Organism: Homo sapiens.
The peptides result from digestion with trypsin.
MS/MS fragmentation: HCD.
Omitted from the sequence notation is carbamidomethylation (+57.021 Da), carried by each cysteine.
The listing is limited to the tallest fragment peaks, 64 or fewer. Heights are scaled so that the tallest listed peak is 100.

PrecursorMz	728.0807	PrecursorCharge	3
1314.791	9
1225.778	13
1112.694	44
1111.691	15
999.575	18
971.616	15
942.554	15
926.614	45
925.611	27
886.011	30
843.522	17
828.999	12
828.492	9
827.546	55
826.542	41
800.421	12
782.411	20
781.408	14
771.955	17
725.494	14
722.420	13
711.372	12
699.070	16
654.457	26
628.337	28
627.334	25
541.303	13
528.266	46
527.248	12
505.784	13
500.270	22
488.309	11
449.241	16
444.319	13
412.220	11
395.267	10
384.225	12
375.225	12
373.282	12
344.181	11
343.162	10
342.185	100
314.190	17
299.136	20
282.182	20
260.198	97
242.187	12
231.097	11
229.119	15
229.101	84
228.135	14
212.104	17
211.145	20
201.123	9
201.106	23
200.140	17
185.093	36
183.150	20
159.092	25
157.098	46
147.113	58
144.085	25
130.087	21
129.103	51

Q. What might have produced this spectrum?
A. SPNLDLVETEIKELILDIK
ID confidence: 0.99

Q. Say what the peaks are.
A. 260.20 (y2) | 147.11 (y1) | 129.10 (y1-18) | 157.10 (a2) | 185.09 (b2) | 886.01 (y15^2+) | 500.27 (EIKE internal) | 130.09 (y1-17) | 299.14 (b3) | 782.41 (b14-18^2+) | 999.58 (y17^2+) | 771.96 (y13^2+) | 843.52 (y7) | 699.07 (y18^3+) | 942.55 (y16^2+) | 971.62 (y8) | 722.42 (y12^2+) | 242.19 (y2-18) | 375.23 (y3) | 527.25 (b5) | 384.23 (a4) | 829.00 (y14^2+ isotope) | 344.18 (TEI internal) | 412.22 (b4) | 488.31 (y4) | 343.16 (NLD internal) | 828.49 (y14^2+) | 1314.79 (y11)